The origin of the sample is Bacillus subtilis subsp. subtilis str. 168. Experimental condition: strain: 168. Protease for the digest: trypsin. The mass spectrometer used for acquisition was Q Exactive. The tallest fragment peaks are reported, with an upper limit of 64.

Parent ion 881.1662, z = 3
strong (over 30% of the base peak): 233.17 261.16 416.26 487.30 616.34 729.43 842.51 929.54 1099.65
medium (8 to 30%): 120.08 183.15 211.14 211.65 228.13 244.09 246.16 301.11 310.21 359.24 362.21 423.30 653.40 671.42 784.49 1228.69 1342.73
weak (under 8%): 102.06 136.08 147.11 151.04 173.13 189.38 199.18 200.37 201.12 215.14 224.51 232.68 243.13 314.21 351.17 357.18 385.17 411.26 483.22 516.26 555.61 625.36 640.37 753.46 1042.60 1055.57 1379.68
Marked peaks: 102.06 is imm(E) | 120.08 is imm(F) | 173.13 is internal IS-CO | 183.15 is internal PL-CO | 201.12 is internal IS | 211.14 is internal PL | 215.14 is internal LT | 228.13 is internal LN | 233.17 is a2 | 243.13 is internal LE | 244.09 is internal NE | 246.16 is y2 | 261.16 is b2 | 301.11 is internal NEG | 310.21 is internal PLV | 314.21 is internal SLL | 357.18 is internal LNE | 359.24 is y3 | 362.21 is b3 | 411.26 is internal TPLV | 416.26 is y4 | 423.30 is internal PLVI | 487.30 is y5 | 616.34 is y6 | 625.36 is internal PLVISD | 653.40 is b6-H2O | 671.42 is b6 | 729.43 is y7 | 784.49 is b7 | 842.51 is y8 | 929.54 is y9 | 1055.57 is b10-H2O | 1099.65 is y11 | 1228.69 is y12 | 1342.73 is y13
Rank 1: FLTPLVISDSLLNEGLSILEAGLRA
Confidence: secure
Mods: none; Formula: C120H201N29O37; Monoisotopic mass: 2640.4738 Da; Precursor error: +1.1 ppm; Bonds covered: 15 of 24; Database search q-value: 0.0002; From protein: Probable 4-aminobutyrate aminotransferase (gabT, P94427); Location: 412-436